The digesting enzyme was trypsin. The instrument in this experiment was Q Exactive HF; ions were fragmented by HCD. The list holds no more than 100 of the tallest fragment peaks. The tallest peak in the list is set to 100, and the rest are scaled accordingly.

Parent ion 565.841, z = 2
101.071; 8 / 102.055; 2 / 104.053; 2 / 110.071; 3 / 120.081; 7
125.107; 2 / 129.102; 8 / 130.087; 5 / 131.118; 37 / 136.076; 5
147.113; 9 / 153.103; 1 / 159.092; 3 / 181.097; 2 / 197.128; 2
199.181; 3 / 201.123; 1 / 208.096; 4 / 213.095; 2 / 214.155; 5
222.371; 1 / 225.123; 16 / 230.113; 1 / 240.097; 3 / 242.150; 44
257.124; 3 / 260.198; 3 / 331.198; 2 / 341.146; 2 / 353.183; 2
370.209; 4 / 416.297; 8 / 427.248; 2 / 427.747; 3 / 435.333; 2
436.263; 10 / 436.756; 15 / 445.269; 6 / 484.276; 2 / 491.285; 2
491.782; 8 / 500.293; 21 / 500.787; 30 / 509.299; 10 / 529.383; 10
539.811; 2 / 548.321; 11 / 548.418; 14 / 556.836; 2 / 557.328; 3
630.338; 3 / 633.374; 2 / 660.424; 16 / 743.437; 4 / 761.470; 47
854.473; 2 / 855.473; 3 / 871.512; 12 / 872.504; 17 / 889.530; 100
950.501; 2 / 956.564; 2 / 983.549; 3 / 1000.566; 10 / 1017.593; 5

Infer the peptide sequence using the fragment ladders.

The neutral mass is 1129.667 Da for the 2+ precursor at m/z 565.841.

The y series is read from the C-terminus and starts from water plus a proton (19.018):
y1 147.113: +128.095 = K
y2 260.198: +113.085 = L/I
y3 416.297: +156.099 = R
y4 529.383: +113.086 = L/I
y5 660.424: +131.041 = M
y6 761.470: +101.046 = T
y7 889.530: +128.060 = Q
y8 1017.593: +128.063 = Q
Interval from the last y ion to the full peptide (MH+): 113.08 = L/I

From the N-terminus, the b series, with one proton (1.007) as its origin:
b2 242.150: +241.143 = a gap, perhaps L/I + Q
b3 370.209: +128.059 = Q

Result: LQQTMLRIK, 1129.664 Da (calculated). The steps do not tell L from I, so the letters chosen there are not shown by the ladders.

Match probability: 0.99
Assignments:
- y7, 889.530
- y6, 761.470
- b2, 242.150
- y8-NH3(2+), 500.787
- y8-H2O(2+), 500.293
- y7-NH3, 872.504
- b2-NH3, 225.123
- y5, 660.424
- y7-NH3(2+), 436.756
- y7-H2O, 871.512
- y4, 529.383
- y7-H2O(2+), 436.263
- y8(2+), 509.299
- y8-NH3, 1000.566
- y1, 147.113
- Imm-Q, 101.071
- y1-H2O, 129.102
- y3, 416.297
- y7(2+), 445.269
- y1-NH3, 130.087
- y8, 1017.593
- a2, 214.155
- b3, 370.209
- parent-NH3(2+), 557.328
- int QQ, 257.124
- y2, 260.198
- parent-H2O(2+), 556.836
- Imm-M, 104.053
- b3-NH3, 353.183
- b8-NH3(2+), 484.276
- int QT, 230.113